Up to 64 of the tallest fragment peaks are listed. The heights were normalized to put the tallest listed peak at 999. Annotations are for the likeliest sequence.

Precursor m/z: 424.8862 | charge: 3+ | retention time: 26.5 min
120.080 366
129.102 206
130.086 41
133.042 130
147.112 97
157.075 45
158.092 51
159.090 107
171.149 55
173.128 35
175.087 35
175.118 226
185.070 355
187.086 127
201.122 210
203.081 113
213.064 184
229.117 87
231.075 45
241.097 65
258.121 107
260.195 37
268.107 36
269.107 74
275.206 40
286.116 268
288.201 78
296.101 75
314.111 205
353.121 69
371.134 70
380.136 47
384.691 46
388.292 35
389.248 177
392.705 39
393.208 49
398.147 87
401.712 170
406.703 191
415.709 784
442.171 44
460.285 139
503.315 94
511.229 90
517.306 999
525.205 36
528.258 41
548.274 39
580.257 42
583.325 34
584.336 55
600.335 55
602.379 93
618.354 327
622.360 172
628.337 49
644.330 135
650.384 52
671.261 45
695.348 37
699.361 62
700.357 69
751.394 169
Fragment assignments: 129.102 -> y1-H2O, 133.042 -> immonium C(cam), 147.112 -> y1, 503.315 -> y4, 602.379 -> y5, 511.229 -> b4, 398.147 -> b3, 269.107 -> b2, 380.136 -> b3-H2O, 671.261 -> b5, 130.086 -> y1-NH3, 275.206 -> y2, 388.292 -> y3
Sequence: HMELC[Carbamidomethyl]VDLKK
Confidence: 90%
Calculated monoisotopic mass: 1271.6366 Da
Share of listed intensity explained: 13%
Bonds covered: 8 of 9
Protein match: Eukaryotic translation initiation factor 3 subunit A (egl-45, P34339)
Position in protein: 55-64
Protein's organism: Caenorhabditis elegans
Measured neutral mass: 1271.637 Da
Residues whose order the peaks leave open: H1-M2

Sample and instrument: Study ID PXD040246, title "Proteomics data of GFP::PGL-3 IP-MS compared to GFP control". The sample originates from Caenorhabditis elegans. The sample: material: embryos; treatment: heat stress (26 °C); extract: GFP-Trap immunoprecipitation. enzyme=trypsin. Measured on Orbitrap Exploris 480 (HCD).